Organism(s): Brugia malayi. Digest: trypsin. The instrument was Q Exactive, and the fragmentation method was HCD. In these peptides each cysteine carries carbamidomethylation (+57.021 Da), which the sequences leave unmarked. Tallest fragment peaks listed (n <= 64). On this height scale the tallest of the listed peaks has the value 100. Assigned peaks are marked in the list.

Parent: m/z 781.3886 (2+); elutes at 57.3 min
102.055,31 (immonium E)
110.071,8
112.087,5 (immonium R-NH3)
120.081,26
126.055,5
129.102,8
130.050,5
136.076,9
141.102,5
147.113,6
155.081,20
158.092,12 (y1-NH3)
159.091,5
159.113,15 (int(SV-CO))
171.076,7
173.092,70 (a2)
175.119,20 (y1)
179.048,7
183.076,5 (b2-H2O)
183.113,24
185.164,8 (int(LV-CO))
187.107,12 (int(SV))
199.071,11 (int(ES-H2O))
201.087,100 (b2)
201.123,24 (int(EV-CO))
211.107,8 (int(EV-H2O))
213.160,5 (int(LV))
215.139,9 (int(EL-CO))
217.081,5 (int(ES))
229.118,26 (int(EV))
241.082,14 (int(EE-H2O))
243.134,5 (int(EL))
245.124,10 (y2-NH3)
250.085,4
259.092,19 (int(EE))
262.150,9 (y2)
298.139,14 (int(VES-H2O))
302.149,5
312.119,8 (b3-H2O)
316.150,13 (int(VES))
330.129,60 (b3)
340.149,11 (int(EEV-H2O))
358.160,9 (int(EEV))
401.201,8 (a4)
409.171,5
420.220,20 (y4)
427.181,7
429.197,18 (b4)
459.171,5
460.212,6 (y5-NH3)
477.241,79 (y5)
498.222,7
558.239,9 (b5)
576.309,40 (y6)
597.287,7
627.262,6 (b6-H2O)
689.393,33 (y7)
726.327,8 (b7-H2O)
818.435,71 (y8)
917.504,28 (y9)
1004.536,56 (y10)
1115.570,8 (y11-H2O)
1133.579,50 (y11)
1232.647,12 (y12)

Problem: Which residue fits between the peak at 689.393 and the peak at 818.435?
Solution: Between the peaks lies a gap of 129.042, matching glutamate (E), for which the residue mass is 129.043.

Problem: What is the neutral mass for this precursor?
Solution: The value is 1560.763 Da, the product of (m/z − 1.00728) and 2.

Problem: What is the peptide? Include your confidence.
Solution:
- AEEVESVELVGGTSR (99%)

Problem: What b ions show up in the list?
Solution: b2, b3, b4 and b5.